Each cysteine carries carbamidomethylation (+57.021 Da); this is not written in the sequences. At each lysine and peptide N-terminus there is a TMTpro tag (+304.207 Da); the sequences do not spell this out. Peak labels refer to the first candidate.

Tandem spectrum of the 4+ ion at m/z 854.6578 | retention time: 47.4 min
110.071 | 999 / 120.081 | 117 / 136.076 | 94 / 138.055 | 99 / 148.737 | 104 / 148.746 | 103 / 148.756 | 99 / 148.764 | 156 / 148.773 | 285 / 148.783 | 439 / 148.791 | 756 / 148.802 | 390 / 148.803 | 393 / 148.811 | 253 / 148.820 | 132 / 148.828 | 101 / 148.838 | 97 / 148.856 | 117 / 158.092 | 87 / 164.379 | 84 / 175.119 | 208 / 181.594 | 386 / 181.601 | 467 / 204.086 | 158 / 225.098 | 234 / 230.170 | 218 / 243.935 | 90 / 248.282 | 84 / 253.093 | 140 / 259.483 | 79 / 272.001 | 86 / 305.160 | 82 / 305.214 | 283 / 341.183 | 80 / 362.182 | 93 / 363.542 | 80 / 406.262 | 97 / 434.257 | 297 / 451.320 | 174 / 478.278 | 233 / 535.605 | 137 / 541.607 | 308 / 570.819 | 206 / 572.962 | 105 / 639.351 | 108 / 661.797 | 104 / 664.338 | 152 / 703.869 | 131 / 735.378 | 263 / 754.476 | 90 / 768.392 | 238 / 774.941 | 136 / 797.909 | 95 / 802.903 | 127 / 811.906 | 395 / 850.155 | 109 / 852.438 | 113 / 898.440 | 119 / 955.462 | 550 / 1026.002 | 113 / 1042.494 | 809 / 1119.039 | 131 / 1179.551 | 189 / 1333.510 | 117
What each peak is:
175.119 y1+ +R
478.278 y4+ +VGF
664.338 y6+ +GE
735.378 y7+ +A
898.440 y8+ +Y
955.462 y9+ +G
1042.494 y10+ +S
1179.551 y11+ +H
434.257 b1+ +E
570.819 b7++
639.351 b8++ +H
703.869 b9++ +E
768.392 b10++ +E
811.906 b11++ +S
541.607 b11+++
1026.002 b15++
1119.039 b17++ +AD
158.092 y1-NH3+
305.160 y2-NH3+
362.182 y3-NH3+
181.594 y3-NH3++
802.903 b11-H2O++
406.262 a1+
850.155 precursor-H2O++++
225.098 internal HS
253.093 internal DH
110.071 H immonium
120.081 F immonium
136.076 Y immonium
305.214 whole tag
Candidate: EPERPVQHEESIEGEADHSGYAGEVGFR (confidence 99%)
Modified residues: only the fixed ones; Calculated monoisotopic mass: 3414.6037 Da; Bond coverage: 15 of 27; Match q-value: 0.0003; Source protein: Ubiquitin recognition factor in ER-associated degradation protein 1 (Ufd1, P70362); Protein's organism: Mus musculus; Stretches of unproven order: P2-Q7, I12-E15, A16-D17, G23-E24, V25-F27

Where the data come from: The sample material stems from Mus musculus. Conditions of this sample: material: liver; mixed channels: liver from 8 mouse strains (129S1/SvImJ, A/J, C57BL/6J, CAST/EiJ, NOD/ShiLtJ, NZO/HlLtJ, PWK/PhJ, WSB/EiJ). Proteins were cut into peptides with trypsin. Instrument = Orbitrap Eclipse; fragmentation = HCD.